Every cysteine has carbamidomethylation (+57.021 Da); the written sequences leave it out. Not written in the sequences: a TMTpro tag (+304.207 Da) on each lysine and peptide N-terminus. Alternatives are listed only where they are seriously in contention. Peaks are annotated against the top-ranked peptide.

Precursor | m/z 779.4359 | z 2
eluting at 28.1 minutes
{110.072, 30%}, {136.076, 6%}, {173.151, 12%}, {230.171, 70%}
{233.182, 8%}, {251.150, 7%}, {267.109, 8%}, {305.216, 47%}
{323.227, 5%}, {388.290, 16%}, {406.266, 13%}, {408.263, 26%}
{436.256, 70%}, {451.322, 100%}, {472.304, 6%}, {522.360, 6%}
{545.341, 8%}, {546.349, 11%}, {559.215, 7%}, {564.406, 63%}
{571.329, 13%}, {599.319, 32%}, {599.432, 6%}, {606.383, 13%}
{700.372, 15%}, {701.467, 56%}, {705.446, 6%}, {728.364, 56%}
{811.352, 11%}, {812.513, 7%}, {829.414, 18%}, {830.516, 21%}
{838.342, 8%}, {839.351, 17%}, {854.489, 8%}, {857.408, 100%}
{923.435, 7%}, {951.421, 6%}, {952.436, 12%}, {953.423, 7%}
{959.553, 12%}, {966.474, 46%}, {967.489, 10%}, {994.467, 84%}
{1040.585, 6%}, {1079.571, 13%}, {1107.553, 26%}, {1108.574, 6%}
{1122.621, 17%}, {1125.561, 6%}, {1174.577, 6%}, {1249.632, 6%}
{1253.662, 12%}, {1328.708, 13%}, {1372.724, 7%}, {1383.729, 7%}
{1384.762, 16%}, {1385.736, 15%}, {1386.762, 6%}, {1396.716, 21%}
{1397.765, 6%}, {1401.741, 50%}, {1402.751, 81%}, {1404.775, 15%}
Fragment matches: 857.408 [b4]; 451.322 [y1]; 994.467 [b5]; 436.256 [b1]; 564.406 [y2]; 728.364 [b3]; 701.467 [y3]; 305.216 [cleaved tag]; 966.474 [a5]; 599.319 [b2]; 110.072 [immonium H]; 1107.553 [b6]; 408.263 [a1]; 830.516 [y4]; 829.414 [a4]; 1122.621 [y6]; 700.372 [a3]; 571.329 [a2]; 959.553 [y5]; 267.109 [EH internal]; 559.215 [YEEH internal]; 251.150 [HL internal]; 136.076 [immonium Y]
Interpretation: MYEEHLK (confidence 99%)
Modifications: only the fixed ones; Molecular formula: C58[13C]14H114N12[15N]4O19S; Calculated monoisotopic mass: 1556.8518 Da; Matched intensity: 60%; Observed mass: 1556.857 Da; Order not shown by the fragments: none

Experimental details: The origin of the sample is Mus musculus. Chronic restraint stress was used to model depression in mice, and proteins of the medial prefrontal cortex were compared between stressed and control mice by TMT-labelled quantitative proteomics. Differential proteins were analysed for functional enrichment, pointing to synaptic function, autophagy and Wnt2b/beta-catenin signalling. Conditions of this sample: material: medial prefrontal cortex. Enzyme: trypsin. Instrument used: Orbitrap Fusion Lumos.